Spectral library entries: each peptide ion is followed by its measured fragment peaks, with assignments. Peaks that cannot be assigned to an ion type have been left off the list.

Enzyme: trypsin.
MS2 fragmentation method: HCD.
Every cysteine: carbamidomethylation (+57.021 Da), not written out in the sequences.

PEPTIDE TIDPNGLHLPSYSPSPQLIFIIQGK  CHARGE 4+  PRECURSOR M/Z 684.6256
> 204.134  70 <y2>
> 215.138  69 <b2>
> 254.113  17 <internal SPS-H2O>
> 269.124  12 <internal PNG>
> 272.123  12 <internal SPS>
> 299.171  20 <internal IQG>
> 314.181  61 <y3-H2O>
> 315.164  86 <y3-NH3>
> 330.167  34 <b3>
> 332.192  81 <y3>
> 339.202  59 <internal PQL>
> 355.234  14 <internal QLI>
> 374.243  72 <internal LIF>
> 382.207  17 <internal PNGL>
> 435.188  14 <internal PSYS>
> 445.276  96 <y4>
> 452.286  16 <internal PQLI>
> 487.328  22 <internal LIFI>
> 502.304  14 <internal QLIF>
> 519.267  31 <internal PNGLH>
> 558.360  44 <y5>
> 632.350  70 <internal PNGLHL>
> 705.429  100 <y6>
> 818.513  47 <y7>
> 848.425  16 <b8>
> 961.505  32 <b9>
> 1156.708  12 <y10>
> 1377.673  10 <b13-H2O>
> 1395.688  12 <b13>
Confidence in the match: confident

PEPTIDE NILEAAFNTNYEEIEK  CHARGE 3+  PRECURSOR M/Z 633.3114
> 136.076  15 <Y immonium>
> 147.113  12 <y1>
> 173.092  5 <internal EA-CO>
> 183.076  2 <internal EA-H2O>
> 188.103  2 <internal NT-CO>
> 191.118  6 <internal AF-CO>
> 198.087  4 <internal NT-H2O>
> 200.139  100 <a2>
> 201.087  7 <internal EA>
> 215.139  23 <internal LE-CO>
> 216.098  10 <internal NT>
> 219.113  3 <internal AF>
> 228.134  25 <b2>
> 241.082  2 <internal EE-H2O>
> 243.134  33 <internal LE>
> 250.118  4 <internal NY-CO>
> 254.114  2 <internal EAA-H2O>
> 258.144  17 <y2-H2O>
> 259.092  8 <internal EE>
> 262.118  8 <internal FN>
> 265.118  4 <internal YE-CO>
> 272.123  5 <internal EAA>
> 276.155  12 <y2>
> 278.113  5 <internal NY>
> 293.112  9 <internal YE>
> 314.170  19 <internal LEA>
> 333.153  3 <internal AFN>
> 341.218  8 <b3>
> 372.177  3 <internal EEI>
> 385.208  4 <internal LEAA>
> 389.238  11 <y3>
> 407.154  4 <internal NYE>
> 422.154  9 <internal YEE>
> 470.262  2 <b4>
> 500.271  5 <y4-H2O>
> 518.282  9 <y4>
> 536.198  4 <internal NYEE>
> 541.298  3 <b5>
> 595.312  2 <b6-NH3>
> 629.314  4 <y5-H2O>
> 647.325  8 <y5>
> 810.386  9 <y6>
> 924.429  5 <y7>
> 1025.480  3 <y8>
> 1122.494  4 <y9-NH3>
Confidence in the match: confident

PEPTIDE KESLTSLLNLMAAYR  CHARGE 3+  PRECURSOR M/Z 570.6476
> 136.076  100 <Y immonium>
> 158.092  29 <y1-NH3>
> 175.119  69 <y1>
> 240.134  10 <b2-H2O>
> 258.145  11 <b2>
> 274.123  12 <internal MAA>
> 284.160  11 <internal SLT-H2O>
> 302.172  7 <internal SLT>
> 321.155  30 <y2-NH3>
> 338.181  10 <y2>
> 345.177  6 <b3>
> 409.220  16 <y3>
> 480.256  52 <y4>
> 611.296  37 <y5>
> 628.332  10 <b6-H2O>
> 646.341  9 <b6>
> 724.384  15 <y6>
> 759.423  9 <b7>
> 838.421  15 <y7>
Confidence in the match: confident